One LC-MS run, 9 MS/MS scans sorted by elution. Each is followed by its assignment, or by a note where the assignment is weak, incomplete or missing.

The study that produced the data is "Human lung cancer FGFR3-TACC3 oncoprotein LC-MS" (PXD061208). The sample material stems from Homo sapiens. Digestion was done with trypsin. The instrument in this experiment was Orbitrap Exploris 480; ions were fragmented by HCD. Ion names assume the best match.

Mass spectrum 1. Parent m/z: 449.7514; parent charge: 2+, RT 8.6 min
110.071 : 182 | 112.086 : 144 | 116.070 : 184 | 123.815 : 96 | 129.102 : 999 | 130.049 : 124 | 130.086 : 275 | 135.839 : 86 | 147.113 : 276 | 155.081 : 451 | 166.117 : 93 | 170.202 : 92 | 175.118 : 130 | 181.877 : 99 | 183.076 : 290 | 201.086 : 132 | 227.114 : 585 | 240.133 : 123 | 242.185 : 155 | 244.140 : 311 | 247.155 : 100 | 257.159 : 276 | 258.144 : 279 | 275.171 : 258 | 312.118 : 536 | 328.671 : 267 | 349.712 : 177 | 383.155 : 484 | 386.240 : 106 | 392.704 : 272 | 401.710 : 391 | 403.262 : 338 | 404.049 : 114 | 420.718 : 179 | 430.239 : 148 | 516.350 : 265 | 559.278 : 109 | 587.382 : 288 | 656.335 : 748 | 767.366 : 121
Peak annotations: 147.113 [y1 +K] | 275.171 [y2 +Q] | 403.262 [y3 +K] | 516.350 [y4 +L] | 587.382 [y5 +A] | 349.712 [y6^2 +E[-18.0106]] | 201.086 [b2 +EA] | 312.118 [b3 +E[-18.0106]] | 383.155 [b4 +A] | 129.102 [y1-18] | 130.086 [y1-17] | 257.159 [y2-18] | 258.144 [y2-17] | 386.240 [y3-17] | 183.076 [b2-18]
Call: EAE[-18.0106]ALKQK
Probability: 0.90
Error: -4.2 ppm; Matched intensity: 48%; Backbone bonds with an ion: 6 of 7; Organism: Homo sapiens; Neutral mass: 897.488 Da

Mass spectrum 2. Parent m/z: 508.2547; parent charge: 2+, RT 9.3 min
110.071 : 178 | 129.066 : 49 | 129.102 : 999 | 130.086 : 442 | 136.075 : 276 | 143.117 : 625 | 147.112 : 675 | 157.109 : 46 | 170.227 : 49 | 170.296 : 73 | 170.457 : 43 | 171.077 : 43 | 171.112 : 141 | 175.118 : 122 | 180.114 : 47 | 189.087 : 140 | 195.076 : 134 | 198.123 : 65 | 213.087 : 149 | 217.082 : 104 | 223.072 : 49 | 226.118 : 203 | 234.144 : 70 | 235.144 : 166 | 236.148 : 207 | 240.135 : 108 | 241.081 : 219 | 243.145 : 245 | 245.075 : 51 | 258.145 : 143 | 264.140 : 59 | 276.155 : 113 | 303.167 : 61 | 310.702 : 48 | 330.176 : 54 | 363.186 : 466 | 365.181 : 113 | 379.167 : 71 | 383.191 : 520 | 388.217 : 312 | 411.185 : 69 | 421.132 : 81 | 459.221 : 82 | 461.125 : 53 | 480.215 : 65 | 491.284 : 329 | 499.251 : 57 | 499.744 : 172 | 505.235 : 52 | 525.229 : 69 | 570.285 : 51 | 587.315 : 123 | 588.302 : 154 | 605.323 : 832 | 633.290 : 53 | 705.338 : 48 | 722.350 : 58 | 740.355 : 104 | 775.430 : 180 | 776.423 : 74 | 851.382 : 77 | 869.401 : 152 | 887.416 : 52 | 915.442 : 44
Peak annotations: 147.112 [y1 +K] | 276.155 [y2 +E] | 363.186 [y3 +S] | 491.284 [y4 +K] | 605.323 [y5 +N] | 303.167 [y5^2] | 775.430 [y7 +GI] | 388.217 [y7^2] | 241.081 [b2 +[-18.0106]-EE] | 411.185 [b4 +GI] | 525.229 [b5 +N] | 740.355 [b7 +KS] | 869.401 [b8 +E] | 129.102 [y1-18] | 130.086 [y1-17] | 258.145 [y2-18] | 587.315 [y5-18] | 588.302 [y5-17] | 223.072 [b2-18] | 722.350 [b7-18] | 851.382 [b8-18] | 213.087 [a2] | 383.191 [a4] | 499.251 [parent-18^2] | 499.744 [parent-17^2] | 143.117 [internal GI-28] | 171.112 [internal GI] | 189.087 [internal SE-28] | 217.082 [internal SE] | 243.145 [internal NK] | 330.176 [internal NKS] | 459.221 [internal NKSE]
Call: [-18.0106]-EEGINKSEK
Probability: 0.70
Neutral mass: 1014.495 Da

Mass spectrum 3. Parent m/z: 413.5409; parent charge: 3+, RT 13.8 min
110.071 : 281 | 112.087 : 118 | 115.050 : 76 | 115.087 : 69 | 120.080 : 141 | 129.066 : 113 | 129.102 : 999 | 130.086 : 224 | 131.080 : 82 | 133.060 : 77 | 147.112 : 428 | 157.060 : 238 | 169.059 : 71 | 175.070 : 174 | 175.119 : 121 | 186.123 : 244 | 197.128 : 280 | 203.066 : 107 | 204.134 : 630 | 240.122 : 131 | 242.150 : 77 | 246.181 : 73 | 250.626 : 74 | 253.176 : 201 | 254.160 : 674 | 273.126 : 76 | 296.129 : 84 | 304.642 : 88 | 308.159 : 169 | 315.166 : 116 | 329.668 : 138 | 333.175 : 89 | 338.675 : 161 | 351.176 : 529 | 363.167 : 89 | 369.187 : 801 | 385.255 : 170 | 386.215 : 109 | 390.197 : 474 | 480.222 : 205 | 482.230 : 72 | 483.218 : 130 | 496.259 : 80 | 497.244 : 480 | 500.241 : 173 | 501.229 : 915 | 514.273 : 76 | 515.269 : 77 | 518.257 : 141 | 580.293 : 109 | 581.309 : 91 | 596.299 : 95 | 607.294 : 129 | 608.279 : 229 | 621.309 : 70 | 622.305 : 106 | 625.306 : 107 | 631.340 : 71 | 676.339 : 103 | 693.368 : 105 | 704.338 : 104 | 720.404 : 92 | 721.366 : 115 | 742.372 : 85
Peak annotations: 147.112 [y1 +K] | 204.134 [y2 +G] | 333.175 [y3 +E] | 390.197 [y4 +G] | 518.257 [y5 +Q] | 631.340 [y6 +L] | 742.372 [y7 +Q[-17.0265]] | 254.160 [b2 +RP] | 369.187 [b3 +D] | 497.244 [b4 +Q] | 608.279 [b5 +Q[-17.0265]] | 304.642 [b5^2] | 721.366 [b6 +L] | 129.102 [y1-18] | 130.086 [y1-17] | 186.123 [y2-18] | 315.166 [y3-18] | 500.241 [y5-18] | 501.229 [y5-17] | 250.626 [y5-18^2] | 351.176 [b3-18] | 480.222 [b4-17] | 240.122 [b4-18^2] | 296.129 [b5-17^2] | 704.338 [b6-17] | 693.368 [a6] | 242.150 [internal LQ] | 112.087 [imm(R-17)]
Call: RPDQQ[-17.0265]LQGEGK
Probability: 0.60
Lower-ranked matches: RPDQ[-17.0265]QLQGEGK, probability 0.15
These differ only in where the modification sits.
Neutral mass: 1237.601 Da

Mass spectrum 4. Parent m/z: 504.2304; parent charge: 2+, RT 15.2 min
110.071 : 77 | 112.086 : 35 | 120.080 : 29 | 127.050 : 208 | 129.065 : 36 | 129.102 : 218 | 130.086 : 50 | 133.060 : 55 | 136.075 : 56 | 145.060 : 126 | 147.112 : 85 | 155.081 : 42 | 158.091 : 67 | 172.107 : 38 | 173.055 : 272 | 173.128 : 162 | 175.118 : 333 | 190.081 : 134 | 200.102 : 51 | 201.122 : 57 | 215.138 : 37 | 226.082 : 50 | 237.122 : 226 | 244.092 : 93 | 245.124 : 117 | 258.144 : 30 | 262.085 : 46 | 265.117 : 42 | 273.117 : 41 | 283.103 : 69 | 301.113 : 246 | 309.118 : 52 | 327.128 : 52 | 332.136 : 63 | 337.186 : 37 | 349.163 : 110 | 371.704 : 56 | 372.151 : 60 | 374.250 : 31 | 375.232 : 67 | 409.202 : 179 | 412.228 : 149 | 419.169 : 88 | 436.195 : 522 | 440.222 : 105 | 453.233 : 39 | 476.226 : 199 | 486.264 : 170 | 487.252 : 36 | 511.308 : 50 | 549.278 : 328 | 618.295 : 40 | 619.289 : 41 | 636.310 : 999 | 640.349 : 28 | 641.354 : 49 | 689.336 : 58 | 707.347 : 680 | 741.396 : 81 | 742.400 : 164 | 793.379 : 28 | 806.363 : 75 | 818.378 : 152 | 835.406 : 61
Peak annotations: 175.118 [y1 +R] | 349.163 [y2 +C[+71.0371]] | 436.195 [y3 +S] | 549.278 [y4 +I] | 636.310 [y5 +S] | 707.347 [y6 +A] | 835.406 [y7 +Q] | 173.055 [b2 +GD] | 301.113 [b3 +Q] | 372.151 [b4 +A] | 158.091 [y1-17] | 332.136 [y2-17] | 419.169 [y3-17] | 618.295 [y5-18] | 619.289 [y5-17] | 689.336 [y6-18] | 818.378 [y7-17] | 409.202 [y7-18^2] | 283.103 [b3-18] | 145.060 [a2] | 273.117 [a3] | 172.107 [internal QA-28] | 173.128 [internal SI-28] | 200.102 [internal QA] | 201.122 [internal SI] | 244.092 [internal DQ] | 262.085 [internal SC[+71.0371]] | 112.086 [imm(R-17)]
Call: GDQASISC[+71.0371]R
Probability: 0.90
Neutral mass: 1006.446 Da

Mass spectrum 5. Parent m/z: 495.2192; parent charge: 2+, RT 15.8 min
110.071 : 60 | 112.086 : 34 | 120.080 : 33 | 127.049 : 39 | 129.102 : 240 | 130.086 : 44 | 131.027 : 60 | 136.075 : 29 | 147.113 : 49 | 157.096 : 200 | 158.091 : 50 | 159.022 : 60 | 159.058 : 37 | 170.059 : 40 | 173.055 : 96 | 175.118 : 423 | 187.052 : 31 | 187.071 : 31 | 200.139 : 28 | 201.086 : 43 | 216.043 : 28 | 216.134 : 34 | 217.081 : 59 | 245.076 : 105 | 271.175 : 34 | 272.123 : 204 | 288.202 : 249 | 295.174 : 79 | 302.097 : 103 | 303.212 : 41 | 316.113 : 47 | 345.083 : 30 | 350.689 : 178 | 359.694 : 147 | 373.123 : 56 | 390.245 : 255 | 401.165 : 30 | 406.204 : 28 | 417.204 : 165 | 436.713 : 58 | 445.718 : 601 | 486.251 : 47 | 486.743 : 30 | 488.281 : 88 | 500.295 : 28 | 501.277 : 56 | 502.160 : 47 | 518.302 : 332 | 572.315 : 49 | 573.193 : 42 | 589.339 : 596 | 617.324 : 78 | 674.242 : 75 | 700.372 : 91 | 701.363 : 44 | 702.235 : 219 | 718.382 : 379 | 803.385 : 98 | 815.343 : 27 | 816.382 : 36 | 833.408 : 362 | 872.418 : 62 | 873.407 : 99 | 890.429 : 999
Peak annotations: 175.118 [y1 +R] | 288.202 [y2 +I] | 488.281 [y4 +AE] | 617.324 [y5 +E] | 502.160 [b5] | 573.193 [b6 +A] | 702.235 [b7 +E] | 158.091 [y1-17] | 271.175 [y2-17] | 187.052 [b2-18] | 674.242 [a7] | 112.086 [imm(R-17)]
Call: M[+15.9949]GGE[-18.0106]EAEIR
Probability: 0.25
Neutral mass: 988.424 Da

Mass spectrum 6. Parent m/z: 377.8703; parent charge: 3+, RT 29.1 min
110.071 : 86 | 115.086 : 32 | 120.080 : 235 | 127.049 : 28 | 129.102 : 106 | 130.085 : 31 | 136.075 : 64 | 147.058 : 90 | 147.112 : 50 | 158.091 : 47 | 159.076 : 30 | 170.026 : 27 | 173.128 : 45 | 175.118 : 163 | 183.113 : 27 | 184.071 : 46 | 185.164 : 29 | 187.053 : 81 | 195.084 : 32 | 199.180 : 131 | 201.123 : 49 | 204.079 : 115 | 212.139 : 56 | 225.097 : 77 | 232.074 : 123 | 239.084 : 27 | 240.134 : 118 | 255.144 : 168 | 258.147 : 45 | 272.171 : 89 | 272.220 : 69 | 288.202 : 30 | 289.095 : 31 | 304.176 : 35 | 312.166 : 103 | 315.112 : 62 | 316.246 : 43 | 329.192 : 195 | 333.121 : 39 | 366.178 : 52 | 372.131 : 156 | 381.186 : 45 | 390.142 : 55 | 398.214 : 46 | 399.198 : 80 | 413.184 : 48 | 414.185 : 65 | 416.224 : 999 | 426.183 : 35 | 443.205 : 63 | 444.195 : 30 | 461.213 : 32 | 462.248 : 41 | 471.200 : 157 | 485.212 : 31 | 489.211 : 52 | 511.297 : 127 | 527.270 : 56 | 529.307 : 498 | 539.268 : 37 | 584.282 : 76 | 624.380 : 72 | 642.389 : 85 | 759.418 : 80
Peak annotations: 175.118 [y1 +R] | 272.171 [y2 +P] | 329.192 [y3 +G] | 416.224 [y4 +S] | 529.307 [y5 +L] | 642.389 [y6 +L] | 232.074 [b2 +GC[+71.0371]] | 289.095 [b3 +G] | 390.142 [b4 +T] | 489.211 [b5 +V] | 158.091 [y1-17] | 255.144 [y2-17] | 312.166 [y3-17] | 398.214 [y4-18] | 399.198 [y4-17] | 511.297 [y5-18] | 624.380 [y6-18] | 372.131 [b4-18] | 471.200 [b5-18] | 584.282 [b6-18] | 204.079 [a2] | 461.213 [a5] | 159.076 [internal GT] | 173.128 [internal TV-28] | 183.113 [internal TV-18] | 201.123 [internal TV] | 315.112 [internal C[+71.0371]GT-18] | 333.121 [internal C[+71.0371]GT]
Call: GC[+71.0371]GTVLLSGPR via the M+1 peak
Probability: 0.90
Organism: Homo sapiens; Neutral mass: 1130.589 Da (M+1 peak)

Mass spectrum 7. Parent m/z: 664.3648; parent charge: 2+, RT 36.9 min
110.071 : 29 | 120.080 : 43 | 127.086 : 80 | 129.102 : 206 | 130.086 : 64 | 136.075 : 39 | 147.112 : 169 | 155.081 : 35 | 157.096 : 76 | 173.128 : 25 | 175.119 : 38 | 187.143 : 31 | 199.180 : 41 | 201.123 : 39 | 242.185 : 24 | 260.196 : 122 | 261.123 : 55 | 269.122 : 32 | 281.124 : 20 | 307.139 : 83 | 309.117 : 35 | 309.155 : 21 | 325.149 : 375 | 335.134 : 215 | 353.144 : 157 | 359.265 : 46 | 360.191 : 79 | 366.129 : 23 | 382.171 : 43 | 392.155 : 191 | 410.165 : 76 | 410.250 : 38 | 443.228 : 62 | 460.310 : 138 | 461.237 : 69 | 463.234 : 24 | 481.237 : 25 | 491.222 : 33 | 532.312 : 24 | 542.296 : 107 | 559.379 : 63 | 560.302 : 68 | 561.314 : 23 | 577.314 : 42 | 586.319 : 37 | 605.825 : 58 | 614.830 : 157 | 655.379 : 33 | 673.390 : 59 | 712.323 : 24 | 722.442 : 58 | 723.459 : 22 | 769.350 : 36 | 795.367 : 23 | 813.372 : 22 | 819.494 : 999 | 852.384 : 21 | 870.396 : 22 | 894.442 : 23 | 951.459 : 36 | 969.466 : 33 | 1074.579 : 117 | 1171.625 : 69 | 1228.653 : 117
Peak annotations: 147.112 [y1 +K] | 260.196 [y2 +L] | 359.265 [y3 +V] | 460.310 [y4 +T] | 559.379 [y5 +V] | 722.442 [y6 +Y] | 819.494 [y7 +P] | 410.250 [y7^2] | 1074.579 [y10 +DGT[-18.0106]] | 1171.625 [y11 +P] | 586.319 [y11^2] | 1228.653 [y12 +G] | 614.830 [y12^2] | 157.096 [b2 +VG] | 769.350 [b8] | 969.466 [b10 +VT] | 130.086 [y1-17] | 242.185 [y2-18] | 577.314 [y11-18^2] | 605.825 [y12-18^2] | 491.222 [b6-18] | 951.459 [b10-18] | 129.102 [a2] | 127.086 [internal GP-28] | 155.081 [internal GP] | 173.128 [internal VT-28] | 201.123 [internal VT] | 261.123 [internal PY] | 353.144 [internal PDGT[-18.0106]] | 360.191 [internal PYV] | 443.228 [internal T[-18.0106]PYV] | 461.237 [internal PYVT] | 560.302 [internal PYVTV] | 673.390 [internal PYVTVL] | 136.075 [imm(Y)]
Call: VGPDGT[-18.0106]PYVTVLK
Probability: 0.55
Lower-ranked matches: VGPD[-18.0106]GTPYVTVLK, probability 0.35
These differ only in where the modification sits.
Organism: Homo sapiens; Neutral mass: 1326.715 Da

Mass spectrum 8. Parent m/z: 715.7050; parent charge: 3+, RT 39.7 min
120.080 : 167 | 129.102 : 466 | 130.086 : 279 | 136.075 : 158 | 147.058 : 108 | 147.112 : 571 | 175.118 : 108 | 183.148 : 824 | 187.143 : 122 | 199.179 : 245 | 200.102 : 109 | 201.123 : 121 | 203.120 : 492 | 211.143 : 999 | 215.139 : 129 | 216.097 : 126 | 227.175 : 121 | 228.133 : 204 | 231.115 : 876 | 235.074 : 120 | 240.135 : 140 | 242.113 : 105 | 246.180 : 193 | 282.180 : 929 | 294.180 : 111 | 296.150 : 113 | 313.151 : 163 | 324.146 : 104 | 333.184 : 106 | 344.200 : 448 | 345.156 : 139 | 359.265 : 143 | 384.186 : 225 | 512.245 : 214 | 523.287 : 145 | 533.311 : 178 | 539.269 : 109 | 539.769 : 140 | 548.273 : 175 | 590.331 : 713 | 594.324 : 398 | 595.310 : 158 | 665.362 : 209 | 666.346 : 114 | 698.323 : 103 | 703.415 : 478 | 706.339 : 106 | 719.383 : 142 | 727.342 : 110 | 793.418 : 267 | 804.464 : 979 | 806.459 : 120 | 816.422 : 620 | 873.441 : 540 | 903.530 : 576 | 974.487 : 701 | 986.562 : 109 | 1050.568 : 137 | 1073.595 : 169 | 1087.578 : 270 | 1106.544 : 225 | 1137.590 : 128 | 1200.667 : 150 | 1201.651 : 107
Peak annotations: 147.112 [y1 +K] | 246.180 [y2 +V] | 359.265 [y3 +L] | 533.311 [y4 +C[+71.0371]] | 590.331 [y5 +G] | 703.415 [y6 +L] | 804.464 [y7 +T] | 903.530 [y8 +V] | 1050.568 [y9 +M[+15.9949]] | 1137.590 [y10 +S] | 211.143 [b2 +PL] | 282.180 [b3 +A] | 523.287 [b6 +PGS] | 594.324 [b7 +A] | 665.362 [b8 +A] | 793.418 [b9 +Q] | 129.102 [y1-18] | 130.086 [y1-17] | 986.562 [y9-64] | 1073.595 [y10-64] | 183.148 [a2] | 187.143 [internal TL-28] | 200.102 [internal AQ] | 201.123 [internal VT] | 215.139 [internal TL] | 216.097 [internal TN] | 235.074 [internal SM[+15.9949]] | 242.113 [internal PGS] | 313.151 [internal APGS] | 345.156 [internal LGC[+71.0371]] | 384.186 [internal PGSAA] | 512.245 [internal PGSAAQ]
Call: PLAPGSAAQTNSM[+15.9949]VTLGC[+71.0371]LVK
Probability: 0.90
Neutral mass: 2144.093 Da

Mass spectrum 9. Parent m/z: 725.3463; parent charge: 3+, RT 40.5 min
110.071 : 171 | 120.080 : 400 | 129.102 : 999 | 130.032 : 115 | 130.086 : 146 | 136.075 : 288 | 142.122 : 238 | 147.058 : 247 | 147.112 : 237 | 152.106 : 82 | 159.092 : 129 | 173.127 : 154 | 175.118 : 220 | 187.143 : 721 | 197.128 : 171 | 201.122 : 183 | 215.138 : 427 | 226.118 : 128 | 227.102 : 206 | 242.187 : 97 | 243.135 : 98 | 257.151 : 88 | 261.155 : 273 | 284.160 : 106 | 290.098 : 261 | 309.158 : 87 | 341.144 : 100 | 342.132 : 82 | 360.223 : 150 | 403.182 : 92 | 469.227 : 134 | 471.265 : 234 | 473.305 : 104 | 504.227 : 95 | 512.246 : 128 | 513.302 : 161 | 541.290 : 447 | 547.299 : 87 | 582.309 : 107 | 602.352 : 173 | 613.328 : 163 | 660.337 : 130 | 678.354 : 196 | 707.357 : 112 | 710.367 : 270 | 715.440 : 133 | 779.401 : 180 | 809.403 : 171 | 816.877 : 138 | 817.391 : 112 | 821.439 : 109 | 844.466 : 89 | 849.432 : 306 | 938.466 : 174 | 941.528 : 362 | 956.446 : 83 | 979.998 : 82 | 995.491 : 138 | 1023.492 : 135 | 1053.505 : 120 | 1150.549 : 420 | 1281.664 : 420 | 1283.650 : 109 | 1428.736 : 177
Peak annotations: 175.118 [y1 +R] | 547.299 [y4 +QLM] | 710.367 [y5 +Y] | 938.466 [y7 +EV] | 1053.505 [y8 +D] | 1150.549 [y9 +P] | 816.877 [y13^2] | 541.290 [b4] | 849.432 [b7 +PPN] | 1023.492 [b8 +C[+71.0371]] | 512.246 [b8^2] | 821.439 [a7] | 995.491 [a8] | 136.075 [imm(Y)]
Call: RLPC[+71.0371]PPNC[+71.0371]PDEVYQLMR via the M+1 peak
Probability: 0.90
Organism: Homo sapiens; Neutral mass: 2173.017 Da (M+1 peak)